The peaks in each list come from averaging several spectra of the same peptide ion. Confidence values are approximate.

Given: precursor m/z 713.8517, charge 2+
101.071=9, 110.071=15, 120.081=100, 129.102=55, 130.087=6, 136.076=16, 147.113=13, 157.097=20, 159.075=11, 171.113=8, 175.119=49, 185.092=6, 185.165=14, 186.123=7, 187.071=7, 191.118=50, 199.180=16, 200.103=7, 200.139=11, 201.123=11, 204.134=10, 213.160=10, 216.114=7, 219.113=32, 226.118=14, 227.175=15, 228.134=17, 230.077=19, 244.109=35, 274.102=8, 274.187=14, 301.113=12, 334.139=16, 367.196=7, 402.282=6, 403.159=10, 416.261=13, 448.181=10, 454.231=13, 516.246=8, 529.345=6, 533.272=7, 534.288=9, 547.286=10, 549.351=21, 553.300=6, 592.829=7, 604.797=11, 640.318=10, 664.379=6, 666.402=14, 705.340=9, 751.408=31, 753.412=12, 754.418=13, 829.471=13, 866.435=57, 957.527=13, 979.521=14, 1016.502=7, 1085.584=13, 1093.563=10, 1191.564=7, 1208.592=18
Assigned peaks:
175.119,y1
274.187,y2
402.282,y3
549.351,y4
664.379,y5
751.408,y6
866.435,y7
979.521,y8
1093.563,y9
547.286,y9++
1208.592,y10
604.797,y10++
640.318,y11++
219.113,b2
334.139,b3
448.181,b4
1191.564,y10-NH3
191.118,a2
705.340,prec-NH3++
159.075,internal AD-CO
187.071,internal AD
200.139,internal NL-CO
228.134,internal NL
230.077,internal DN
301.113,internal ADN
120.081,imm F
Candidate peptides:
1) FADNLDSDFKVR (prob. 0.99)
Molecular formula: C63H95N17O21; Theoretical neutral mass: 1425.6888 Da; Protein: Small ribosomal subunit protein uS3 (rpsC, P0A7V3)

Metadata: The biological source of the sample is Escherichia coli. Fragmented using HCD.